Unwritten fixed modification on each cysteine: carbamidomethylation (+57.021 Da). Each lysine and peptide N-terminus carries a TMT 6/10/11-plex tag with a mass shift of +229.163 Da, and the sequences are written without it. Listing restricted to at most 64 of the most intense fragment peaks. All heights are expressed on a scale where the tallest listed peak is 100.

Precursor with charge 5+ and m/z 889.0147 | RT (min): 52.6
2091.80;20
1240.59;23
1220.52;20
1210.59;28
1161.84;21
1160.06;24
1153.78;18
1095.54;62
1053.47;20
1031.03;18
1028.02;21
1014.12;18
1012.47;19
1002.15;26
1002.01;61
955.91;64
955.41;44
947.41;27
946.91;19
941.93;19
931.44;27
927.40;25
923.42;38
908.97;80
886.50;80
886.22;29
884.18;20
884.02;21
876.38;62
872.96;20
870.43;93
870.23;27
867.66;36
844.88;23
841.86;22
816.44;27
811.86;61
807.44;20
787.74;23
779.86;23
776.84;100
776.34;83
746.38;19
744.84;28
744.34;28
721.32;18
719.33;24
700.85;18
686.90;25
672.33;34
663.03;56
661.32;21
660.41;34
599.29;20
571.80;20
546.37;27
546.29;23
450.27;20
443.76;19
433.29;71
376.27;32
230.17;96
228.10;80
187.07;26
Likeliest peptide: DM[Oxidation]KGGQDDDDAETGLTEGEGEGEEEKEPENLGK (probable, 90%)
Monoisotopic mass: 4440.1057 Da
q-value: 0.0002
Neutral mass: 4440.037 Da
Stretches of unproven order: D1-Q6, T13-G14, L15-E19, G20-E21, G22-E25, K26-E27, P28-E29
Peak identities:
mz,ion
230.17,tag ion
376.27,y1
433.29,y2
443.76,y6^2
546.29,b6^2
546.37,y3
660.41,y4
661.32,b8^2
686.90,y8^2
776.34,b10^2
776.84,b10^2 iso1
811.86,b11^2
876.38,b12^2
886.50,y6
908.97,y12^2
946.91,b14-NH3^2
947.41,b14-NH3^2 iso1
955.41,b14^2
955.91,b14^2 iso1
1002.01,y14^2
1053.47,b16-H2O^2

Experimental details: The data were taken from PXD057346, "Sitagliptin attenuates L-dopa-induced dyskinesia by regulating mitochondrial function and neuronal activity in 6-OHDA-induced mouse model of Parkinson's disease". Material from Mus musculus was analysed. Conditions of this sample: run type: fraction series; material: striatum; mixed conditions: vehicle + L-dopa and sitagliptin + L-dopa; fraction: fraction 11. The digest was prepared with trypsin. Instrument: Orbitrap Exploris 240 (fragmentation by HCD).